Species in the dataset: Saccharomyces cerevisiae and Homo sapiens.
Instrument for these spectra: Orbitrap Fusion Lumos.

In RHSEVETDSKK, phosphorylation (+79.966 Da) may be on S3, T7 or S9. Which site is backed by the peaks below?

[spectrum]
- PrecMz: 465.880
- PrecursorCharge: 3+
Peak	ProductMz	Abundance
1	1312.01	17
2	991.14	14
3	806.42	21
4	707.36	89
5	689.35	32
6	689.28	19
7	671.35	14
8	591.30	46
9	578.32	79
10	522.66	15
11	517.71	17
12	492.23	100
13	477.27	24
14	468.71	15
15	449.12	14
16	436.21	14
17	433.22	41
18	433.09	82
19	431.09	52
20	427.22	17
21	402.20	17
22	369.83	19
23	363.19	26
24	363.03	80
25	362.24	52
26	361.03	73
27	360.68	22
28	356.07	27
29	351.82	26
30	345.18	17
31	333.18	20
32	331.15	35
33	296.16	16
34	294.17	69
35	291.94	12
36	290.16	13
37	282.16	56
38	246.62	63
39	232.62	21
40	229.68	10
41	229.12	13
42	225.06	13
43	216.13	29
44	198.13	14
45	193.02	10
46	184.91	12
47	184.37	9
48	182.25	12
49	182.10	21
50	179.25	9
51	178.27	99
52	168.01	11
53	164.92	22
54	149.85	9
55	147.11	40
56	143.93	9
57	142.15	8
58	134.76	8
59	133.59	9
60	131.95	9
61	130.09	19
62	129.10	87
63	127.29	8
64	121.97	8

Modified at S3: RHS[+79.9663]EVETDSKK. Ion evidence (y(5) at 578.32, y(6) at 707.36 and y(7) at 806.42) fits S3, not T7. Localization to S3 is in line with y(3) at 362.24, y(5) at 578.32 and y(6) at 707.36; localization to S9 is not.

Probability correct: 0.99
Matched peaks: 147.11 y(1); 362.24 y(3); 477.27 y(4); 578.32 y(5); 707.36 y(6); 806.42 y(7); 294.17 b(2); 689.28 b(5); 517.71 b(8)++; 129.10 y(1)-H2O; 130.09 y(1)-NH3; 689.35 y(6)-H2O; 345.18 y(6)-H2O++; 363.19 b(3)-H3PO4; 182.10 b(3)-H3PO4++; 492.23 b(4)-H3PO4; 246.62 b(4)-H3PO4++; 591.30 b(5)-H3PO4; 296.16 b(5)-H3PO4++; 360.68 b(6)-H3PO4++; 468.71 b(8)-H3PO4++; 433.22 p-H3PO4+++; 198.13 internal-SK-H2O; 216.13 internal-SK; 229.12 internal-EV